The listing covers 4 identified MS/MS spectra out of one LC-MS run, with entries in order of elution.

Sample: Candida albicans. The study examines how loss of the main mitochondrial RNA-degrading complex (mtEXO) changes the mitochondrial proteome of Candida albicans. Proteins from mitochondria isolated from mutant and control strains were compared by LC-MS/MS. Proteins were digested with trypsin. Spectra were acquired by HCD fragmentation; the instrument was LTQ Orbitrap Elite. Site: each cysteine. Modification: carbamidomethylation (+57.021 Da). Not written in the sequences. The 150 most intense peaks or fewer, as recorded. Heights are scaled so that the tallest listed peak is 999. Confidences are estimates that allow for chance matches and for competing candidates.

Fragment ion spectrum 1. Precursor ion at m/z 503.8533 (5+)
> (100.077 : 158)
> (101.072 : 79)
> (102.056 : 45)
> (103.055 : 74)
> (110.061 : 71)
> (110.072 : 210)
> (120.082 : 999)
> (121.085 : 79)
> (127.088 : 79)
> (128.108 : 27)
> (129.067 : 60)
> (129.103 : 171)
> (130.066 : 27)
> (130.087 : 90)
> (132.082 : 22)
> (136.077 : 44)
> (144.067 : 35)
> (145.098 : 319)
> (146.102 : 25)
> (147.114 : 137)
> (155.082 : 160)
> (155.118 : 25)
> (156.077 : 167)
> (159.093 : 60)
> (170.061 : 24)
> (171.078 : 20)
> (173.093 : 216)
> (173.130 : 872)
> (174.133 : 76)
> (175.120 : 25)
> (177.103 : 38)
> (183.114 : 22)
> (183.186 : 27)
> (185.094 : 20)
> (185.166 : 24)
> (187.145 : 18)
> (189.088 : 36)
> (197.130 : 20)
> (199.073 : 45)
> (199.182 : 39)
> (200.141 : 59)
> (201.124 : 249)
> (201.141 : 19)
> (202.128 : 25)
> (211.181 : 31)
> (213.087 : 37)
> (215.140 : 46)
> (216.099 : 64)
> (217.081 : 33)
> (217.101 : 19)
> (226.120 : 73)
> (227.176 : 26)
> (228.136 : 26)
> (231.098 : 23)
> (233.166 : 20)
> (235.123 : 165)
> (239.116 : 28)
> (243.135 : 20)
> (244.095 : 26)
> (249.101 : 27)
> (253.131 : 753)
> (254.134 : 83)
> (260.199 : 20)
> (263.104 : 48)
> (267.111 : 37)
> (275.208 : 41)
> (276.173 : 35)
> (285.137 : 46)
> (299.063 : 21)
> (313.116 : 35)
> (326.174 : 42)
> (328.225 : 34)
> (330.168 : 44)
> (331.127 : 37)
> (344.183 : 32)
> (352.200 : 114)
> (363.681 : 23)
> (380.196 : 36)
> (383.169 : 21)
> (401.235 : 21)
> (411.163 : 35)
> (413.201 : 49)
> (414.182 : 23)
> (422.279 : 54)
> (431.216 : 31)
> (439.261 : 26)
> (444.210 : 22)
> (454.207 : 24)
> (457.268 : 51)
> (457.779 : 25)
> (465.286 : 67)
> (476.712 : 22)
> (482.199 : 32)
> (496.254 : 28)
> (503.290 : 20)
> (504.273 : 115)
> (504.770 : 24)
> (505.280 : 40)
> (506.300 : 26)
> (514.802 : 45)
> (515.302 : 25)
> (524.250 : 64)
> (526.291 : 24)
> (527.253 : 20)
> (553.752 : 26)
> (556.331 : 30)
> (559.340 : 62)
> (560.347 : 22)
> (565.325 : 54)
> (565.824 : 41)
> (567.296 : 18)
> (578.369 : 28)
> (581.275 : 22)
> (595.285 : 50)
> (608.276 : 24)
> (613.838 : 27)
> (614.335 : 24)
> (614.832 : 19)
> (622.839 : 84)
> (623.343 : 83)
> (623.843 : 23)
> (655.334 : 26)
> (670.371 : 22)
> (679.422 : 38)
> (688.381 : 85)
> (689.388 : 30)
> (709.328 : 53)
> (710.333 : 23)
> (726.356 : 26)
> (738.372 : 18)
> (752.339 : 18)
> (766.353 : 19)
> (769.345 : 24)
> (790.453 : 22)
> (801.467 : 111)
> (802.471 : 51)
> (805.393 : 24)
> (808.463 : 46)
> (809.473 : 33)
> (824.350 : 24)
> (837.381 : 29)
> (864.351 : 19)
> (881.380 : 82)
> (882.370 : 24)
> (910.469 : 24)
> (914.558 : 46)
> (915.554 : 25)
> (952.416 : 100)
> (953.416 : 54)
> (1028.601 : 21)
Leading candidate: ATAGDTHLGGQDFDTNLLEHFKK [near certain]
Modified residues: none
Calculated mass: 2514.2139 Da
Explained intensity: 41%
Neutral mass: 2514.230 Da
Stretches of unproven order: A1-T2, A3-F13
Matched peaks:
immonium F	120.082
a2	145.098
b2	173.093
immonium H	110.072
y1-H2O	129.103
b2-H2O	155.082
y1	147.114
int(THL)	352.200
y6	801.467
y1-NH3	130.087
y5	688.381
y10^2	622.839
y10^2 isotope	623.343
immonium Q	101.072
immonium F isotope	121.085
b3-H2O	226.120
y4	559.340
y9^2	565.325
y3	422.279
y6 isotope	802.471
y7	914.558
immonium E	102.056
y8^2	514.802
y9^2 isotope	565.824
y2	275.208
int(DTN)	331.127
int(LEH)	380.196
int(GDTH)	411.163
int(DTN-H2O)	313.116
y5 isotope	689.388
y10-H2O^2	613.838
int(AGD)	244.095
b12-H2O^2	553.752
int(LGG)	228.136
y8^2 isotope	515.302
y7 isotope	915.554
y7^2	457.779
a2 isotope	146.102
y10-H2O^2 isotope	614.335
y10^2 2nd isotope	623.843
int(EHF)	414.182
y5-H2O	670.371
y4 isotope	560.347
int(DTNL)	444.210
y6^2	401.235
y8	1028.601
y10-H2O^2 2nd isotope	614.832

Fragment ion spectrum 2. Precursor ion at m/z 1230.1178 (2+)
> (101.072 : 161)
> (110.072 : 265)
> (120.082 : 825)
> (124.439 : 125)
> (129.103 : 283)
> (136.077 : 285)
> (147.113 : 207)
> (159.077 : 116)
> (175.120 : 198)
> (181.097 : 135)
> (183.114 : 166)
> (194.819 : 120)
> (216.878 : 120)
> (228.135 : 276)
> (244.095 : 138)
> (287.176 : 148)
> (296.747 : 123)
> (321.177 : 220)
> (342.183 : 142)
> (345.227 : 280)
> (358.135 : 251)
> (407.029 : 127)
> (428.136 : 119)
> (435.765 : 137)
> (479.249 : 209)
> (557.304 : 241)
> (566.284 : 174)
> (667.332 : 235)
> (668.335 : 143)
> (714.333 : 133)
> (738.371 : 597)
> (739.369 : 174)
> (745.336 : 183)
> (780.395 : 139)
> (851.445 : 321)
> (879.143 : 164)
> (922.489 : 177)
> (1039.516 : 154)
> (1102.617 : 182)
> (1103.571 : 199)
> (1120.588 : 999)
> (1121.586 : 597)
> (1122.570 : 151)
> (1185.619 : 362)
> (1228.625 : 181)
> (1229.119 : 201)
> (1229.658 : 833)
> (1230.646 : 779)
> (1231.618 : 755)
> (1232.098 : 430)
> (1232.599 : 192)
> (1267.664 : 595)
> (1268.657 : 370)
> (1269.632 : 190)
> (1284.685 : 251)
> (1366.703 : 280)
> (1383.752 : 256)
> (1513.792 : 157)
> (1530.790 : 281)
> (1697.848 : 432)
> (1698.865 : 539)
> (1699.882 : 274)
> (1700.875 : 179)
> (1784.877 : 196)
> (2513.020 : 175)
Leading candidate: LGFAGNDSPSFVFPTAIATSSASSK [near certain]
Modified residues: none
Calculated mass: 2458.2016 Da
Explained intensity: 48%
Neutral mass: 2458.221 Da
Stretches of unproven order: L1-D7, P9-S10, P14-T15, S21-A22
Matched peaks:
y12	1120.588
immonium F	120.082
y8	738.371
y12 isotope	1121.586
y13	1267.664
y17 isotope	1698.865
y17	1697.848
y13 isotope	1268.657
y9	851.445
y1-H2O	129.103
y14	1366.703
y17 2nd isotope	1699.882
int(AGND)	358.135
y7	667.332
y3	321.177
y5	479.249
y1	147.113
y12-NH3	1103.571
y18	1784.877
y17 3rd isotope	1700.875
y10	922.489
y8 isotope	739.369
y6	566.284
y15	1513.792
y7 isotope	668.335
int(SA)	159.077

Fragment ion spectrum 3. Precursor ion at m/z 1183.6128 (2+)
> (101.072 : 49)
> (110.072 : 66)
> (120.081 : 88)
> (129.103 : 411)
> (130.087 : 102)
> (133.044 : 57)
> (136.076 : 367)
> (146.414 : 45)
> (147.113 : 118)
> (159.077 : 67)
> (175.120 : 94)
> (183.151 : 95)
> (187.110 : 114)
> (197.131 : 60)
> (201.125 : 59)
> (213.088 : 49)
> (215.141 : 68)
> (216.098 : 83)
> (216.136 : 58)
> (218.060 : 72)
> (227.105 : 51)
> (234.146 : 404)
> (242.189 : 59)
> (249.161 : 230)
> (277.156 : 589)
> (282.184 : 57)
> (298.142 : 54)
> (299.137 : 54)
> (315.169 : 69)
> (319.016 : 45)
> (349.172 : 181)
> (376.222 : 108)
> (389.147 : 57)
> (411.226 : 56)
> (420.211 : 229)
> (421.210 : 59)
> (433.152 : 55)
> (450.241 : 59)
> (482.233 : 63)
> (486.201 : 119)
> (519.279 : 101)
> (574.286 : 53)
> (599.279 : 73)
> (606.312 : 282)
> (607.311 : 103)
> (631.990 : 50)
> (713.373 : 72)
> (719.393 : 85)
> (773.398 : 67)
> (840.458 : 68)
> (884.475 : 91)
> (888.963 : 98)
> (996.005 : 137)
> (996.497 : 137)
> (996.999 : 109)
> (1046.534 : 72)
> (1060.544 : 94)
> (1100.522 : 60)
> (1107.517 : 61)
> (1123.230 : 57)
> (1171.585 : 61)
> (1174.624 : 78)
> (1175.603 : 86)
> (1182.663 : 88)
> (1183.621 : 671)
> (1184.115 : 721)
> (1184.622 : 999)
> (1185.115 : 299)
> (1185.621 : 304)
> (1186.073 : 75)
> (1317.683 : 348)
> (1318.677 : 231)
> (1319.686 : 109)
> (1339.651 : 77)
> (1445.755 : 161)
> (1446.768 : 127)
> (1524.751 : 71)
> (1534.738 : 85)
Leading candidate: YLVSQGCIKPLCDLLSVADSK [near certain]
Modified residues: only the fixed ones
Calculated mass: 2365.2022 Da
Explained intensity: 50%
Neutral mass: 2365.211 Da
Stretches of unproven order: Y1-L2, S4-I8, P10-L11, C12-D13
Matched peaks:
b2	277.156
y1-H2O	129.103
y2	234.146
immonium Y	136.076
y12	1317.683
y6	606.312
y12 isotope	1318.677
a2	249.161
y4	420.211
y3	349.172
y13	1445.755
y18^2	996.005
y13 isotope	1446.768
int(PLCD)	486.201
y1	147.113
int(VS)	187.110
y12 2nd isotope	1319.686
b3	376.222
y6 isotope	607.311
y1-NH3	130.087
y5	519.279
y7	719.393
b13	1534.738
int(SQ)	216.098
precursor-H2O^2	1174.624
int(GC)	218.060
int(VSQ)	315.169
y10	1107.517
int(LS)	201.125
y4 isotope	421.210
int(IK)	242.189
y2-H2O	216.136
int(LCD)	389.147
immonium C(cam)	133.044
int(SQGC)	433.152
b5-NH3	574.286
immonium Q	101.072

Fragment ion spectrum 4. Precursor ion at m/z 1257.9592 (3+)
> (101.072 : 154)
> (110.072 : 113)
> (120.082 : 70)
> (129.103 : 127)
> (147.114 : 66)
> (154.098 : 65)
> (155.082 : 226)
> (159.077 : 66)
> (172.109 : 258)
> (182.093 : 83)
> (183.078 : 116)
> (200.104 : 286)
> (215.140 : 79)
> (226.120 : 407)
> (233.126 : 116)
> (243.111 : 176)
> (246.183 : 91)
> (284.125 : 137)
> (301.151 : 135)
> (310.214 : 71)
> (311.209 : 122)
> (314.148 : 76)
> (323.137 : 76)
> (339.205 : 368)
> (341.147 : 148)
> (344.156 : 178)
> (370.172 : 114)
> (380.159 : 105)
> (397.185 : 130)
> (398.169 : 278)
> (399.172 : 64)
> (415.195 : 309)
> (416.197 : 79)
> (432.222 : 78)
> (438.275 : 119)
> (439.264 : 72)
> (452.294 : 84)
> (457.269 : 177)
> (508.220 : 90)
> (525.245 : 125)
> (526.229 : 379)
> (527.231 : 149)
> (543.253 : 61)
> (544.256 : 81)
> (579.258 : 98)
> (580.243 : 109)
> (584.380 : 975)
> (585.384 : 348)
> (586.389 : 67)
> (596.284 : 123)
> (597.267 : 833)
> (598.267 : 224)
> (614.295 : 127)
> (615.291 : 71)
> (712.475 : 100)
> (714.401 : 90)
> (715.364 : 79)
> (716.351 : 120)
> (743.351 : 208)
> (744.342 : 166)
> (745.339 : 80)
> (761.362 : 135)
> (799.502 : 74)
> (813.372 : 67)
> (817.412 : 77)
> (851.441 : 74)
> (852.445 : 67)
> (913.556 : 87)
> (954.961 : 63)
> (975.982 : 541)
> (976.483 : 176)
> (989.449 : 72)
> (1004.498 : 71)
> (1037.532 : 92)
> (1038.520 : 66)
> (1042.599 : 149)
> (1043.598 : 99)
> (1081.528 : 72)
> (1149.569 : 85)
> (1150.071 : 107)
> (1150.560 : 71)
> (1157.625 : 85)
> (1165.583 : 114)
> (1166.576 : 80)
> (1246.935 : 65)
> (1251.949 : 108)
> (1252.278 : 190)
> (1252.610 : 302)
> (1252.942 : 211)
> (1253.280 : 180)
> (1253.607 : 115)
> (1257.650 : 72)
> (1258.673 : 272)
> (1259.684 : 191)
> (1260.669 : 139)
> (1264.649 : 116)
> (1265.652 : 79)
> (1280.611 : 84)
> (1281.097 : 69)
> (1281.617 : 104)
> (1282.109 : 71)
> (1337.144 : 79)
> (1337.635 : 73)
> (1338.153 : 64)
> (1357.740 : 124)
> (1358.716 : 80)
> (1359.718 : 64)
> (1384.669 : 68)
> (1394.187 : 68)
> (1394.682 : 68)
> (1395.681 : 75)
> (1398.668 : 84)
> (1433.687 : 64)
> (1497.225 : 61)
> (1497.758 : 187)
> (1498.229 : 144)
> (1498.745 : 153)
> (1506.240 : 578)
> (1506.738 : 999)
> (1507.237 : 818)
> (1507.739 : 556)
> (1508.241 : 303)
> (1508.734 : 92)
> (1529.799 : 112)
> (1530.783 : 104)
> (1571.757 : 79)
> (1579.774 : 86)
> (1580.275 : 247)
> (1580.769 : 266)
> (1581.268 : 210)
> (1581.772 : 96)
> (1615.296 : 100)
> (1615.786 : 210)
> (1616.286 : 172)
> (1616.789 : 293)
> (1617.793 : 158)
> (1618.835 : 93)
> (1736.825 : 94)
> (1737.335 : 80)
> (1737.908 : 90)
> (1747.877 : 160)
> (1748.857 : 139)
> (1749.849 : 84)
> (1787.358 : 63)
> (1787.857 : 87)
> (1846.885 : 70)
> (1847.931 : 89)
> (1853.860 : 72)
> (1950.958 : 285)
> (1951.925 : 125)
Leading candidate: QATGGQAFPQLIFDHWQVMSGDVTDENSKPGAIVK [near certain]
Modified residues: none
Calculated mass: 3770.8363 Da
Explained intensity: 67%
Neutral mass: 3770.856 Da
Stretches of unproven order: Q1-A2, P9-L11, F13-D14, H15-Q17, M19-S20, G21-D22, V23-T24, P30-I33
Matched peaks:
y27^2 isotope	1506.738
y6	584.380
b7-NH3	597.267
y27^2 2nd isotope	1507.237
y27^2	1506.240
y27^2 3rd isotope	1507.739
int(PQ)	226.120
b6-NH3	526.229
int(PQL)	339.205
y6 isotope	585.384
b5	415.195
precursor-H2O^3 2nd isotope	1252.610
y29^2 3rd isotope	1616.789
b2	200.104
b5-NH3	398.169
y28^2 2nd isotope	1580.769
a2	172.109
y28^2 isotope	1580.275
int(PG)	155.082
b7-NH3 isotope	598.267
precursor-H2O^3 3rd isotope	1252.942
y29^2 isotope	1615.786
y28^2 3rd isotope	1581.268
b8-H2O	743.351
precursor-H2O^3 isotope	1252.278
y27-NH3^2	1497.758
int(TGGQ)	344.156
y9^2	457.269
int(GGQ)	243.111
y29^2 2nd isotope	1616.286
b8-NH3	744.342
y17	1747.877
a1	101.072
b6-NH3 isotope	527.231
y10	1042.599
b4-NH3	341.147
b3-NH3	284.125
b3	301.151
b8	761.362
b5-H2O	397.185
y1-H2O	129.103
b7	614.295
b6-H2O	525.245
y13	1357.740
b7-H2O	596.284
int(PGAIV)	438.275
b2-NH3	183.078
immonium H	110.072
y15	1529.799
precursor-H2O^3	1251.949
y21^2 isotope	1150.071
y7	712.475
y29^2	1615.296
y10 isotope	1043.598
y2	246.183
y9	913.556
y28^2	1579.774
y11	1157.625
y21^2	1149.569
y23^2	1280.611
b2-H2O	182.093
b8-NH3 isotope	745.339
b5 isotope	416.197
y24^2	1337.144
int(GGQA)	314.148
y8	799.502
y24^2 isotope	1337.635
b11-H2O	1081.528
b18-NH3^2	1004.498
immonium F	120.082
y18	1846.885
y25-H2O^2	1384.669
y6 2nd isotope	586.389
y1	147.114
int(TG)	159.077
b5-NH3 isotope	399.172
b17-NH3^2	954.961
b6	543.253
y27-H2O^2	1497.225